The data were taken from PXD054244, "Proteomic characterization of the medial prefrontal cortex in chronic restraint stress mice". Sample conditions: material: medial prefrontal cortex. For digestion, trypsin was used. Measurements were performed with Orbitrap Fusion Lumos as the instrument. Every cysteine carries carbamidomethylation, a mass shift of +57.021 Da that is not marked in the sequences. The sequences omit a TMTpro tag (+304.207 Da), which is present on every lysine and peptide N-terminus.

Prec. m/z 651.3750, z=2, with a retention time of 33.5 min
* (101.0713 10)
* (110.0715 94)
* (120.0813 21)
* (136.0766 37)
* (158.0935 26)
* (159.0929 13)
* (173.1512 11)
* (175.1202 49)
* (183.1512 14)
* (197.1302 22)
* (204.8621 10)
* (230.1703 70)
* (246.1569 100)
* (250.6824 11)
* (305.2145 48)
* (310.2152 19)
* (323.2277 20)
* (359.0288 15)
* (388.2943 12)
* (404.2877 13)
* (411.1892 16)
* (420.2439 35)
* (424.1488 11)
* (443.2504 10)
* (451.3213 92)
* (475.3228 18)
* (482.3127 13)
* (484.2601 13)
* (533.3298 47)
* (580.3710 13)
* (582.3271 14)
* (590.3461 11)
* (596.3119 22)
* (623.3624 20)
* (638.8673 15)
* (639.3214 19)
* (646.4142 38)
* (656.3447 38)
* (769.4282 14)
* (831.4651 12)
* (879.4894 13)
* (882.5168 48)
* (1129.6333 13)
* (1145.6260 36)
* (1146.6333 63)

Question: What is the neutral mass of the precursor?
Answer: By the relation M = (m/z − 1.00728) × 2, M is 1300.735 Da.

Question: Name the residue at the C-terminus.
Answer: That is arginine (R).

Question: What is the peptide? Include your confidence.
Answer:
#1 DLLPPTDAR (confidence 98%)

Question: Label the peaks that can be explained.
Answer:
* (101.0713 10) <?>
* (110.0715 94) <?>
* (120.0813 21) <?>
* (136.0766 37) <?>
* (158.0935 26) <y1-NH3>
* (159.0929 13) <?>
* (173.1512 11) <?>
* (175.1202 49) <y1>
* (183.1512 14) <?>
* (197.1302 22) <?>
* (204.8621 10) <?>
* (230.1703 70) <?>
* (246.1569 100) <y2>
* (250.6824 11) <?>
* (305.2145 48) <cleaved tag>
* (310.2152 19) <?>
* (323.2277 20) <?>
* (359.0288 15) <?>
* (388.2943 12) <?>
* (404.2877 13) <?>
* (411.1892 16) <internal PPTD>
* (420.2439 35) <b1>
* (424.1488 11) <?>
* (443.2504 10) <?>
* (451.3213 92) <?>
* (475.3228 18) <?>
* (482.3127 13) <?>
* (484.2601 13) <?>
* (533.3298 47) <b2>
* (580.3710 13) <?>
* (582.3271 14) <?>
* (590.3461 11) <?>
* (596.3119 22) <?>
* (623.3624 20) <?>
* (638.8673 15) <?>
* (639.3214 19) <y6-NH3>
* (646.4142 38) <b3>
* (656.3447 38) <y6>
* (769.4282 14) <y7>
* (831.4651 12) <?>
* (879.4894 13) <?>
* (882.5168 48) <y8>
* (1129.6333 13) <?>
* (1145.6260 36) <?>
* (1146.6333 63) <?>

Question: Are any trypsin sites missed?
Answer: It has none.